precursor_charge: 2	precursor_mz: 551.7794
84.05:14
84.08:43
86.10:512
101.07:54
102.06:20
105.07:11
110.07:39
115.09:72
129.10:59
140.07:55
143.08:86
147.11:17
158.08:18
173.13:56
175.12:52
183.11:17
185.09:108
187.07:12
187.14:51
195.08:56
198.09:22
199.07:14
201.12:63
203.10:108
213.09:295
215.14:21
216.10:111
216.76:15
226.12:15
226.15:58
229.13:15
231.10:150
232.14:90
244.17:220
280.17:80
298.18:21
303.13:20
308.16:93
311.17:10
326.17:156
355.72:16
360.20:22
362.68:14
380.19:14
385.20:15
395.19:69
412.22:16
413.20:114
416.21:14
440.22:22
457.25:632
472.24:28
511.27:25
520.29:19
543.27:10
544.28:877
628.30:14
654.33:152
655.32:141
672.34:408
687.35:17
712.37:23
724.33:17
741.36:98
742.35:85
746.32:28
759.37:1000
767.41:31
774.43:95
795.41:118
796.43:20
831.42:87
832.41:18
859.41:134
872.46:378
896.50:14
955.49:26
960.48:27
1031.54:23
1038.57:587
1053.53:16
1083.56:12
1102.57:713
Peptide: ETLSQSPQGR
Estimated confidence: 0.99
Competing matches: none close
Molecular formula: C44H75N15O18 | Theoretical neutral mass: 1101.5415 Da | Intensity explained: 65% | Protein match: Poly(rC)-binding protein 1 (PCBP1, Q15365) | Position in protein: 168-177 | Precursor neutral mass: 1101.544 Da
What each peak is:
  759.37 y7
  544.28 y5
  457.25 y4
  86.10 Imm-L/I
  672.34 y6
  872.46 y8
  213.09 b2-H2O
  326.17 b3-H2O
  654.33 y6-H2O
  231.10 b2
  655.32 y6-NH3
  413.20 b4-H2O
  216.10 SQ internal
  185.09 SP internal
  203.10 a2
  741.36 y7-H2O
  232.14 y2
  742.35 y7-NH3
  201.12 LS internal
  173.13 LS-CO internal
  101.07 Imm-Q
  175.12 y1
  187.14 TL-CO internal
  955.49 y9-H2O
  440.22 y4-NH3
  198.09 SQ-H2O internal
  360.20 y3
  215.14 TL internal
  102.06 a1
  303.13 SQS internal
  183.11 LS-H2O internal
  226.12 PQ internal
  84.05 Imm-E-H2O
  380.19 y7++
  628.30 b6-H2O

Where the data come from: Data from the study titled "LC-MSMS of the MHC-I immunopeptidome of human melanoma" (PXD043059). The sample was sourced from Homo sapiens. No protease was used to prepare these peptides. Data acquired on orbitrap.